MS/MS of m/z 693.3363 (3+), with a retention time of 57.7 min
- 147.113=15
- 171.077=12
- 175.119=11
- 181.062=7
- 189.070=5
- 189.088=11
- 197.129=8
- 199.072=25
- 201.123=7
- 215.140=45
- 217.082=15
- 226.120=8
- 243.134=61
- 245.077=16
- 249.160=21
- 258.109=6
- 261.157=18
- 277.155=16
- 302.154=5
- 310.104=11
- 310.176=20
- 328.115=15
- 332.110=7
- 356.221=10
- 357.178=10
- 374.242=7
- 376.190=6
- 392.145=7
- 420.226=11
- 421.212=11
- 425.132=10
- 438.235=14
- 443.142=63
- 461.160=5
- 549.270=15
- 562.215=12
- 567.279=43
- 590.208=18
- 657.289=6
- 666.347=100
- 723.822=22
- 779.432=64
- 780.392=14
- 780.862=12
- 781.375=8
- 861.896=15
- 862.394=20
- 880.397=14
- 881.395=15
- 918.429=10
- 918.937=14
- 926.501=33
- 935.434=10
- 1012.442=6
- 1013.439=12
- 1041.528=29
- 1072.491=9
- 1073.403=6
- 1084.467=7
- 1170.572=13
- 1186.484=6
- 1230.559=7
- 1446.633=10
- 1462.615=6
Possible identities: {"LEIYISEGTHSTEEDINK": "high"}
PTMs: none
Theoretical neutral mass: 2076.9851 Da
Bonds covered: 9 of 17
Protein: Cytosolic iron-sulfur assembly component 2A (CIAO2A, Q9H5X1)
Location: 114-131
Protein's organism: Homo sapiens
Neutral mass: 2076.987 Da
Assigned peaks: [(243.134, "b2"), (215.140, "a2"), (723.822, "y13²⁺"), (862.394, "y15²⁺ M+1"), (261.157, "y2"), (147.113, "y1"), (861.896, "y15²⁺"), (918.937, "y16²⁺ M+1"), (1446.633, "y13"), (918.429, "y16²⁺"), (935.434, "y8"), (356.221, "b3"), (1072.491, "y9"), (1230.559, "y11"), (374.242, "y3")]
Probably mixed in: ESEDFIVEQYK, charge 2, m/z 693.82; its peaks: b2 217.082, y2 310.176, y3 438.235, y4 567.279, y5 666.347, y6 779.432, y7 926.501, y8 1041.528, y9 1170.572

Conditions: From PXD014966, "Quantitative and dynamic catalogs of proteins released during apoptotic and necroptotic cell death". Biological source: Homo sapiens. Recorded for this sample: time: 3 h; method: label-free. Enzymatic digestion was performed using trypsin. The data were collected using HCD fragmentation.